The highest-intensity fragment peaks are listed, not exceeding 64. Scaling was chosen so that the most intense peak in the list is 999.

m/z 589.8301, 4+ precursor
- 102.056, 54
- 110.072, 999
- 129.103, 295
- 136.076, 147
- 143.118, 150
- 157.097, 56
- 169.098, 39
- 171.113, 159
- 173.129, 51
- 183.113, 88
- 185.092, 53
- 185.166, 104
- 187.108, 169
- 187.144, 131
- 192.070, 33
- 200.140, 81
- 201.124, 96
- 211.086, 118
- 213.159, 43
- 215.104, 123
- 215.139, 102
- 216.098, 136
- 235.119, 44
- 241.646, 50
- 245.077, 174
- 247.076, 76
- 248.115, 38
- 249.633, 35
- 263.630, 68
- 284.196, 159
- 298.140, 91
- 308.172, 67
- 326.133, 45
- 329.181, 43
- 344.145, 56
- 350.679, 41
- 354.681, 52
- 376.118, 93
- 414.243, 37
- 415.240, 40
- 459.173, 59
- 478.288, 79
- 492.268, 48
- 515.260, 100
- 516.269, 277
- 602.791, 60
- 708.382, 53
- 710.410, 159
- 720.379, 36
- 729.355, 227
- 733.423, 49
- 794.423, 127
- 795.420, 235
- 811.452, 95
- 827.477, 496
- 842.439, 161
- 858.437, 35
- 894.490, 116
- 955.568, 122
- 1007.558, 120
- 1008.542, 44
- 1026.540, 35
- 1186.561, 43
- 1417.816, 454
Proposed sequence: VDGSRVDIPSYLVKPGQTIGVR
Chance of being right: 0.90
Monoisotopic mass: 2355.2910 Da
Precursor error: +0.1 ppm
Matched intensity: 28%
Cleavages seen: 7 of 21
Organism: Bacillus subtilis
Cleavage: one end was not made by the enzyme
Stretches of unproven order: V1-D2, G3-R5, V6-D7, S10-V13, P15-R22
Identified fragments:
- 102.056, 54 [?]
- 110.072, 999 [?]
- 129.103, 295 [?]
- 136.076, 147 [immonium Y]
- 143.118, 150 [?]
- 157.097, 56 [?]
- 169.098, 39 [?]
- 171.113, 159 [?]
- 173.129, 51 [?]
- 183.113, 88 [?]
- 185.092, 53 [?]
- 185.166, 104 [?]
- 187.108, 169 [a2]
- 187.144, 131 [?]
- 192.070, 33 [?]
- 200.140, 81 [?]
- 201.124, 96 [?]
- 211.086, 118 [?]
- 213.159, 43 [?]
- 215.104, 123 [b2]
- 215.139, 102 [?]
- 216.098, 136 [?]
- 235.119, 44 [?]
- 241.646, 50 [?]
- 245.077, 174 [?]
- 247.076, 76 [?]
- 248.115, 38 [?]
- 249.633, 35 [?]
- 263.630, 68 [?]
- 284.196, 159 [?]
- 298.140, 91 [?]
- 308.172, 67 [?]
- 326.133, 45 [?]
- 329.181, 43 [?]
- 344.145, 56 [?]
- 350.679, 41 [?]
- 354.681, 52 [?]
- 376.118, 93 [?]
- 414.243, 37 [y8++]
- 415.240, 40 [?]
- 459.173, 59 [?]
- 478.288, 79 [y9++]
- 492.268, 48 [?]
- 515.260, 100 [b5]
- 516.269, 277 [?]
- 602.791, 60 [?]
- 708.382, 53 [?]
- 710.410, 159 [?]
- 720.379, 36 [?]
- 729.355, 227 [b7]
- 733.423, 49 [?]
- 794.423, 127 [?]
- 795.420, 235 [?]
- 811.452, 95 [?]
- 827.477, 496 [y8]
- 842.439, 161 [b8]
- 858.437, 35 [?]
- 894.490, 116 [?]
- 955.568, 122 [y9]
- 1007.558, 120 [?]
- 1008.542, 44 [?]
- 1026.540, 35 [?]
- 1186.561, 43 [?]
- 1417.816, 454 [y13]

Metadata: Sample source (organism): Bacillus subtilis subsp. subtilis str. 168. Sample conditions: strain: 168. Protein digestion was performed with trypsin. The instrument in this experiment was Q Exactive.